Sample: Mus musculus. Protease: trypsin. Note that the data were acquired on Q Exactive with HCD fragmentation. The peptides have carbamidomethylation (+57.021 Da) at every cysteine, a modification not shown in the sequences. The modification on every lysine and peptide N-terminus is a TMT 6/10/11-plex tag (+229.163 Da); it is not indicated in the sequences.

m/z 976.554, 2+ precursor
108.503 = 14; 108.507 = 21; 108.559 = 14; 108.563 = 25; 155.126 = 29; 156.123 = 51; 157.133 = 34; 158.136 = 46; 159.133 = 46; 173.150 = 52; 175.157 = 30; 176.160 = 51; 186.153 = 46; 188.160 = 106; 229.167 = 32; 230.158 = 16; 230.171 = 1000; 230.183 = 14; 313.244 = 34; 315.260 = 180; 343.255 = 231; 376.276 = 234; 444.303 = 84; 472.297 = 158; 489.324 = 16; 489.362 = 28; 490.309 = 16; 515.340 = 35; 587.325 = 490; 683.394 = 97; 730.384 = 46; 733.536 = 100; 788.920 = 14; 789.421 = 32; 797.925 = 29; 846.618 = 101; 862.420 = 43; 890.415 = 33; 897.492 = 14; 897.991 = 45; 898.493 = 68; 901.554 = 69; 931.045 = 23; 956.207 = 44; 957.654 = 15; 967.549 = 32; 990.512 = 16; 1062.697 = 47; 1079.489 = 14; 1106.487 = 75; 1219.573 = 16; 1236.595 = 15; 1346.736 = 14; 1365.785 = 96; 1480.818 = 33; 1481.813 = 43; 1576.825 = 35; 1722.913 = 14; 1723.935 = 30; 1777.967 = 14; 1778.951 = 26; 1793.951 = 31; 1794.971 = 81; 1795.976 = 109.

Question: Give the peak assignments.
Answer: y1 +K = 376.28, y2 +K = 733.54, y3 +L = 846.62, y7 = 1365.79, y7(2+) = 683.39, y8 +D = 1480.82, b1 +L = 343.26, b2 +E = 472.30, b3 +D = 587.33, b7 = 1106.49, b8 +L = 1219.57, b9 +K = 1576.83, b9(2+) = 788.92, y4-H2O = 957.65, a1 = 315.26, a2 = 444.30, p-H2O(2+) = 967.55, whole tag = 230.17, y8 iso1 = 1481.81

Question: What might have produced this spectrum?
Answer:
- LEDECTELKK (high, 95%)

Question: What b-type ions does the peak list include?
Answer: b1, b2, b3, b7, b8 and b9.